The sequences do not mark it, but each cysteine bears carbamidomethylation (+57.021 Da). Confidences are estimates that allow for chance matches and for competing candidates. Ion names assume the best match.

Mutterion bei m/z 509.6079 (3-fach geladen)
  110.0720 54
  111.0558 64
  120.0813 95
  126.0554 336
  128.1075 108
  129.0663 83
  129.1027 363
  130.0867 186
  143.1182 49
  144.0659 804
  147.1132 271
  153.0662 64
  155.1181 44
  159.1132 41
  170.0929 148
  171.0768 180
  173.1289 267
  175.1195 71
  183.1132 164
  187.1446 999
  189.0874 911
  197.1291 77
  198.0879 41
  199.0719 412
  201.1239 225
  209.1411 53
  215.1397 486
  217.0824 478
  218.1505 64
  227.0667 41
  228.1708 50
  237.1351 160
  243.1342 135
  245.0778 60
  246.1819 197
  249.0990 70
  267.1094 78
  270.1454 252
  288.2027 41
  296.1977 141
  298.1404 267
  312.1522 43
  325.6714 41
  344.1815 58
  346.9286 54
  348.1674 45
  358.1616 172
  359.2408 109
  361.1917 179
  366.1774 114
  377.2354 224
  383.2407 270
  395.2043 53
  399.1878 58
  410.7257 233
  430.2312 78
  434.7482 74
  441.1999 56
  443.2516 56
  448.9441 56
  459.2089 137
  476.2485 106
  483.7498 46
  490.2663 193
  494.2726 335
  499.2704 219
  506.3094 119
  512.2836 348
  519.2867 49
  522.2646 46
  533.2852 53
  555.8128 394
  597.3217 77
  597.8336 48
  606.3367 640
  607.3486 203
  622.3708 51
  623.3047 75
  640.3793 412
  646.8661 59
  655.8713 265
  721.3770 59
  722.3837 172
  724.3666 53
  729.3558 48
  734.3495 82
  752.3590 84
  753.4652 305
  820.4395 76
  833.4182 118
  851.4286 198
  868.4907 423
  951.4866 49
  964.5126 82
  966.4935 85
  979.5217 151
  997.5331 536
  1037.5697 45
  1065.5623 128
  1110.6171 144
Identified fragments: 147.1132 y1, 246.1819 y2, 383.2407 y3, 512.2836 y4, 640.3793 y5, 753.4652 y6, 377.2354 y6 2+, 868.4907 y7, 434.7482 y7 2+, 997.5331 y8, 499.2704 y8 2+, 1110.6171 y9, 555.8128 y9 2+, 606.3367 y10 2+, 655.8713 y11 2+, 217.0824 b2, 129.1027 y1-H2O, 130.0867 y1-NH3, 228.1708 y2-H2O, 494.2726 y4-H2O, 622.3708 y5-H2O, 979.5217 y8-H2O, 490.2663 y8-H2O 2+, 646.8661 y11-H2O 2+, 199.0719 b2-H2O, 298.1404 b3-H2O, 399.1878 b4-H2O, 189.0874 a2, 173.1289 TV-CO internal, 183.1132 TV-H2O internal, 187.1446 TL-CO internal, 197.1291 TL-H2O internal, 201.1239 TV internal, 209.1411 HV-CO internal, 215.1397 TL internal, 227.0667 ED-H2O internal, 237.1351 HV internal, 243.1342 LE internal, 245.0778 ED internal, 249.0990 EH-H2O internal, 267.1094 EH internal, 344.1815 TLE internal, 348.1674 EHV-H2O internal, 358.1616 LED internal, 366.1774 EHV internal, 395.2043 KEH internal, 443.2516 VTLE internal, 459.2089 TLED internal, 110.0720 immonium H
Call: DTVTLEDIKEHVK [confident, 99%]
Modified residues: none | Molecular formula: C66H111N17O24 | Monoisotopic mass: 1525.7988 Da | Explained intensity: 68% | Backbone bonds with an ion: 11 of 12 | Order taken from the database: D1-T2

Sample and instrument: The sample originates from Homo sapiens. Fragmentation was carried out by HCD.